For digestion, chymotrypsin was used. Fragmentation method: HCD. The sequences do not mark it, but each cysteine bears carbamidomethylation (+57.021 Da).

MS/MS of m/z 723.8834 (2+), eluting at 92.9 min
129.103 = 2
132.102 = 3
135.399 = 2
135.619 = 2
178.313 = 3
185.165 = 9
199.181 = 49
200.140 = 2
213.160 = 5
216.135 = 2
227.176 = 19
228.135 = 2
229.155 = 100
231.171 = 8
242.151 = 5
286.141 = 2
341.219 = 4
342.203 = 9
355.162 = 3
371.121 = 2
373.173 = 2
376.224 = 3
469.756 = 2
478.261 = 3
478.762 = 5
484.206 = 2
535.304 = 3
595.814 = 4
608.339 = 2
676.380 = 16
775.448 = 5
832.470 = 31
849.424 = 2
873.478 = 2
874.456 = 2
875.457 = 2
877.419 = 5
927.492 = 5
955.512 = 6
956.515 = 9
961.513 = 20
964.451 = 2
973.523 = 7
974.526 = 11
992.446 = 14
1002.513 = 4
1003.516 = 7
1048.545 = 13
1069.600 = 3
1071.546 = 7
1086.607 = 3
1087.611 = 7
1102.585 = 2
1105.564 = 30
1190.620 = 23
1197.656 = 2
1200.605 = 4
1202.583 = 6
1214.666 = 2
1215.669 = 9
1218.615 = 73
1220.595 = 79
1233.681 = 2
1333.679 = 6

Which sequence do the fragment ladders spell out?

Precursor record: m/z 723.8834 | charge 2+ | neutral mass 1445.752 Da.

y series, C-terminal residue first, counted from water plus a proton (19.018):
y1 132.102: +113.084 = L/I
y2 229.155: +97.053 = P
y3 376.224: +147.069 = F
y 676.380: +300.156 = residues not identified by this step
y 775.448: +99.068 = V
y 832.470: +57.022 = G
y 961.513: +129.043 = E
y 1048.545: +87.032 = S
y 1105.564: +57.019 = G
y 1220.595: +115.031 = D
y 1333.679: +113.084 = L/I
Last y -> MH+ (whole peptide): 113.08 = L/I

b ions read from the N-terminal end; the starting point is a proton (1.007):
b2 227.176: +226.169 = a mass that would fit L/I + L/I
b3 342.203: +115.027 = D
b 927.492: +585.289 = residues not identified by this step
b 1071.546: +144.054 = possibly G + S (order not shown)
b 1218.615: +147.069 = F
From the end of the b ladder to the whole peptide (MH+, less water): 210.13 = possibly L/I + P (order not shown)

Joining the ladders at b 927.492 and y 676.380: 156.11 = R

Together the steps give LLDGSEGVR<gap 144.054>FPL, with each open stretch written as its mass. Any L could be I.

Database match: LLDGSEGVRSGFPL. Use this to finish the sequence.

144.054 Da is SG, whose residues add up to 144.053.
The peptide's calculated mass is 1445.751 Da.

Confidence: confident
What each peak is:
229.155  y(2)
1220.595  y(12)
1218.615  b(12)
199.181  a(2)
832.470  y(8)
1105.564  y(11)
1190.620  a(12)
961.513  y(9)
227.176  b(2)
676.380  y(6)
1048.545  y(10)
342.203  b(3)
1071.546  b(11)
1333.679  y(13)
1202.583  y(12)-H2O
927.492  b(9)
775.448  y(7)
1200.605  b(12)-H2O
132.102  y(1)
376.224  y(3)
286.141  internal LDG
373.173  internal LDGS